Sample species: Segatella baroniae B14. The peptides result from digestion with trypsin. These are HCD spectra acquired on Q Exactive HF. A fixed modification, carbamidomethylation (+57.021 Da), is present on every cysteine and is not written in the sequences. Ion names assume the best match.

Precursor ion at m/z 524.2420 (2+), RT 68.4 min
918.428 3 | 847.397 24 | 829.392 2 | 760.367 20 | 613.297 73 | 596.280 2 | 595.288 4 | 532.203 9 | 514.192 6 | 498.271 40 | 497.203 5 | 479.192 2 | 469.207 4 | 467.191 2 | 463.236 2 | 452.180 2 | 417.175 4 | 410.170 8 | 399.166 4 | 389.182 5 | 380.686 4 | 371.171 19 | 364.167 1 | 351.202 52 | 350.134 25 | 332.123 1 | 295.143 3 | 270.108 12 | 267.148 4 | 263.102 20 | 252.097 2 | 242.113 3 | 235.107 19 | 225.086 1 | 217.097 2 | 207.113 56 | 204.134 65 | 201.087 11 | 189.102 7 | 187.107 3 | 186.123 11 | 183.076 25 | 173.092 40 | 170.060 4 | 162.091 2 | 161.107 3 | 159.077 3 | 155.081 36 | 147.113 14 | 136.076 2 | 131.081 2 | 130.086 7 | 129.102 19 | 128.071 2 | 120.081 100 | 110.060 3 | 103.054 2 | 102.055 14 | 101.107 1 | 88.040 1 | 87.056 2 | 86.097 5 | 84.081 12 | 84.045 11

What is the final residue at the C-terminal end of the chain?
K, lysine.

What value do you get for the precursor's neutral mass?
1046.469 Da, calculated as (m/z − 1.00728) × 2.

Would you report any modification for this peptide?
Negative.

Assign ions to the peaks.
147.113: y1
204.134: y2
351.202: y3
498.271: y4
613.297: y5
760.367: y6
380.686: y6++
847.397: y7
918.428: y8
201.087: b2
129.102: y1-H2O
130.086: y1-NH3
186.123: y2-H2O
187.107: y2-NH3
595.288: y5-H2O
829.392: y7-H2O
183.076: b2-H2O
270.108: b3-H2O
417.175: b4-H2O
532.203: b5-H2O
102.055: a1
173.092: a2
131.081: int(AS-CO)
159.077: int(AS)
207.113: int(SF-CO)
217.097: int(SF-H2O)
235.107: int(SF)
263.102: int(FD)
267.148: int(FF-CO)
295.143: int(FF)
332.123: int(SFD-H2O)
350.134: int(SFD)
410.170: int(FDF)
467.191: int(DFFG)
497.203: int(SFDF)
84.045: Imm-E-H2O
84.081: Imm-K-NH3
88.040: Imm-D
101.107: Imm-K
120.081: Imm-F

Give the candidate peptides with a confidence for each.
1. EASFDFFGK - almost certain

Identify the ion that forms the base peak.
m/z 120.081 corresponds to Imm-F, i.e. the immonium ion of phenylalanine.

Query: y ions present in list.
y1, y2, y3, y4, y5, y6, y7 and y8.

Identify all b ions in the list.
b2.

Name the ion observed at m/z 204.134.
The signal at m/z 204.134 corresponds to y2, namely the last 2 residues (GK), charge 1+.